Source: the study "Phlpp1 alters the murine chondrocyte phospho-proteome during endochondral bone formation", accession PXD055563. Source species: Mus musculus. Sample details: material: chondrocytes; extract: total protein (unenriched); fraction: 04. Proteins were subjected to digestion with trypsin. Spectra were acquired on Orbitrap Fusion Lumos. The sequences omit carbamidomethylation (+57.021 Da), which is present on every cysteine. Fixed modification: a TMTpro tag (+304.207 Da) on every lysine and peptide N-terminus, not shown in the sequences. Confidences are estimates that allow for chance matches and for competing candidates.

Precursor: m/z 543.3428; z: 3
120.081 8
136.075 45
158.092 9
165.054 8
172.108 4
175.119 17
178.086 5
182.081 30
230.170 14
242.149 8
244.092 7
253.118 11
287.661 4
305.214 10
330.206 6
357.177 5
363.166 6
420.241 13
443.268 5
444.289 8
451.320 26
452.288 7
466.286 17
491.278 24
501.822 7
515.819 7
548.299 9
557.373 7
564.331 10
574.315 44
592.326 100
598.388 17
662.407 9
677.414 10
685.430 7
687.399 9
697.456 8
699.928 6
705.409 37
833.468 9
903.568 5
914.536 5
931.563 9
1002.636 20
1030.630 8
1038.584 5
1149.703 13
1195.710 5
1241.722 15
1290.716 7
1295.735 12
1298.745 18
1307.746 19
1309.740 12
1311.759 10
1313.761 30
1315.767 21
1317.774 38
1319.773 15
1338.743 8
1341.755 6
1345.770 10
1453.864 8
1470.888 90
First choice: RLQTQVFK
Confidence: 90%
Mods: only the fixed ones | Formula: C62[13C]14H128N16[15N]4O18 | Theoretical neutral mass: 1627.0067 Da | Mass error: -0.1 ppm | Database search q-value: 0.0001 | Precursor neutral mass: 1627.007 Da
Assignments:
120.081 8 imm. F
136.075 45 ?
158.092 9 ?
165.054 8 ?
172.108 4 ?
175.119 17 ?
178.086 5 ?
182.081 30 ?
230.170 14 ?
242.149 8 ?
244.092 7 ?
253.118 11 ?
287.661 4 ?
305.214 10 whole tag
330.206 6 ?
357.177 5 ?
363.166 6 ?
420.241 13 ?
443.268 5 ?
444.289 8 ?
451.320 26 y1+
452.288 7 ?
466.286 17 b5++
491.278 24 ?
501.822 7 ?
515.819 7 b6++
548.299 9 ?
557.373 7 b2-NH3+
564.331 10 ?
574.315 44 ?
592.326 100 ?
598.388 17 y2+
662.407 9 ?
677.414 10 ?
685.430 7 b3-NH3+
687.399 9 ?
697.456 8 y3+
699.928 6 ?
705.409 37 ?
833.468 9 ?
903.568 5 a5+
914.536 5 b5-NH3+
931.563 9 b5+
1002.636 20 a6+
1030.630 8 b6+
1038.584 5 ?
1149.703 13 y7-H2O+
1195.710 5 ?
1241.722 15 ?
1290.716 7 ?
1295.735 12 ?
1298.745 18 ?
1307.746 19 ?
1309.740 12 ?
1311.759 10 ?
1313.761 30 ?
1315.767 21 ?
1317.774 38 ?
1319.773 15 ?
1338.743 8 ?
1341.755 6 ?
1345.770 10 ?
1453.864 8 ?
1470.888 90 ?